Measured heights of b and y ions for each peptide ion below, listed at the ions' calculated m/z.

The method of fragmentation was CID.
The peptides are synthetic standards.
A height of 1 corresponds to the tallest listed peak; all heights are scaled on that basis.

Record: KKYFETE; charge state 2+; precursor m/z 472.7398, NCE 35
148.060, 0.48 [y1] | 249.108, 1.00 [y2] | 257.197, 0.15 [b2] | 348.689, 0.04 [b5 2+] | 378.151, 0.13 [y3]
399.213, 0.61 [b6 2+] | 408.692, 0.15 [y6 2+] | 420.261, 0.35 [b3] | 525.219, 0.13 [y4] | 567.329, 0.22 [b4]
688.282, 0.28 [y5] | 696.372, 0.87 [b5] | 797.419, 0.72 [b6] | 816.377, 0.48 [y6]

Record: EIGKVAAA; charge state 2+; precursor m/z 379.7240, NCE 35
161.092, 0.32 [y2] | 230.150, 0.02 [y5 2+] | 232.129, 0.10 [y3] | 243.134, 0.09 [b2] | 264.163, 0.02 [b5 2+]
300.155, 0.09 [b3] | 315.203, 0.04 [y7 2+] | 331.198, 1.00 [y4] | 335.200, 0.41 [b7 2+] | 459.293, 0.11 [y5]
516.314, 0.59 [y6] | 629.398, 0.01 [y7] | 669.393, 0.07 [b7]

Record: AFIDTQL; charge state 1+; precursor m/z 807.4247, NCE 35
260.160, 0.03 [y2] | 332.197, 0.03 [b3] | 361.208, 0.06 [y3] | 447.224, 0.09 [b4] | 476.235, 0.08 [y4]
548.271, 0.41 [b5] | 589.319, 0.13 [y5] | 676.330, 1.00 [b6]